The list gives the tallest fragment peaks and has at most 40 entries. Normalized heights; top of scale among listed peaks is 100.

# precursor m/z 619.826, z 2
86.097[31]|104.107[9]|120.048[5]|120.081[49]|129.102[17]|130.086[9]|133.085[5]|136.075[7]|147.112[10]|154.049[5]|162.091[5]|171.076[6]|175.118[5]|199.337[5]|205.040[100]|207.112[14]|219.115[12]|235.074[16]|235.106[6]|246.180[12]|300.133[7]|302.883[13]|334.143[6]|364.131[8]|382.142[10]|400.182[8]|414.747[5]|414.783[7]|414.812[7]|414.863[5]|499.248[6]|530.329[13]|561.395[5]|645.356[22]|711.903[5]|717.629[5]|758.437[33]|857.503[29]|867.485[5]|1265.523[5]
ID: FSM[Oxidation]VIDNGIVK (99%)
Molecular formula: C55H91N13O17S; Calculated monoisotopic mass: 1237.6377 Da; Explained intensity: 55%; Organism: Mus musculus; Residues whose order the peaks leave open: F1-S2, N7-I9
What each peak is:
| m/z | ion |
|---|---|
| 120.081 | immonium F |
| 758.437 | y_7 |
| 86.097 | immonium L/I |
| 857.503 | y_8 |
| 645.356 | y_6 |
| 129.102 | y_1-H2O |
| 235.074 | internal-SM[Oxidation] |
| 207.112 | a_2 |
| 530.329 | y_5 |
| 246.180 | y_2 |
| 147.112 | y_1 |
| 382.142 | b_3 |
| 130.086 | y_1-NH3 |
| 400.182 | internal-IDNG |
| 364.131 | b_3-H2O |
| 334.143 | internal-SM[Oxidation]V |
| 235.106 | b_2 |

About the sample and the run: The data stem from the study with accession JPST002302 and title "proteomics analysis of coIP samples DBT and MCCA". Sample: Mus musculus. Sample details: treatment: anti-MCCA antibody pull-down. The digesting enzyme was trypsin. Acquired on Q Exactive with HCD.